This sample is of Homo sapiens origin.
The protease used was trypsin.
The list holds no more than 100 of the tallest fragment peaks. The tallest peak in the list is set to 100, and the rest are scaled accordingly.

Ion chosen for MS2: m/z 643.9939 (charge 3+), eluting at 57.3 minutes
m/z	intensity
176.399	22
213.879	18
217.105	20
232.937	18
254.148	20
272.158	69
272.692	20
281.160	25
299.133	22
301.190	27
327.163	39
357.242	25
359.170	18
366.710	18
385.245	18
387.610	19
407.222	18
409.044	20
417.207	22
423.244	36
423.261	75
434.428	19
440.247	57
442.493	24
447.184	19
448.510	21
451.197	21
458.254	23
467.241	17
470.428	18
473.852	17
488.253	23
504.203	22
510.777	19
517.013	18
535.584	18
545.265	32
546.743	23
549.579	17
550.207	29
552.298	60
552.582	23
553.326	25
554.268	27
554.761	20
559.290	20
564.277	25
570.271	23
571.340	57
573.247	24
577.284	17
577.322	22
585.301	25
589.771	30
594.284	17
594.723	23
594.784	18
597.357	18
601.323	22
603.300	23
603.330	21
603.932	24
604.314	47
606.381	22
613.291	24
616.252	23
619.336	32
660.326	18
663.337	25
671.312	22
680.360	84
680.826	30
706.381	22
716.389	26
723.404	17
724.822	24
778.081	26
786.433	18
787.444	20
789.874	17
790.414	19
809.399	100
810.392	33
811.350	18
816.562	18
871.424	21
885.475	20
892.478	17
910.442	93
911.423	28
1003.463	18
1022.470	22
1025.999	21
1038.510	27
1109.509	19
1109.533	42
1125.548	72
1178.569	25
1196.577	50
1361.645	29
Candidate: SVLSAIYASQTEQEYLK
How sure: almost certain
PTMs: none; Molecular formula: C86H136N20O30; Calculated mass: 1928.9731 Da; Bonds covered: 10 of 16; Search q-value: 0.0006; Taxon: Homo sapiens; Termini: one end was not made by the enzyme
Explained peaks: 423.261 (y3+); 552.298 (y4+); 680.360 (y5+); 809.399 (y6+); 910.442 (y7+); 1038.510 (y8+); 1125.548 (y9+); 1196.577 (y10+); 458.254 (b5+); 571.340 (b6+); 892.478 (b9+); 663.337 (y5-NH3+); 554.268 (y9-H2O++); 554.761 (y9-NH3++); 1178.569 (y10-H2O+); 671.312 (y11-H2O++); 440.247 (b5-H2O+); 553.326 (b6-H2O+); 716.389 (b7-H2O+); 787.444 (b8-H2O+); 1361.645 (b13-NH3+); 254.148 (internal LSA-H2O); 272.158 (internal LSA); 385.245 (internal LSAI)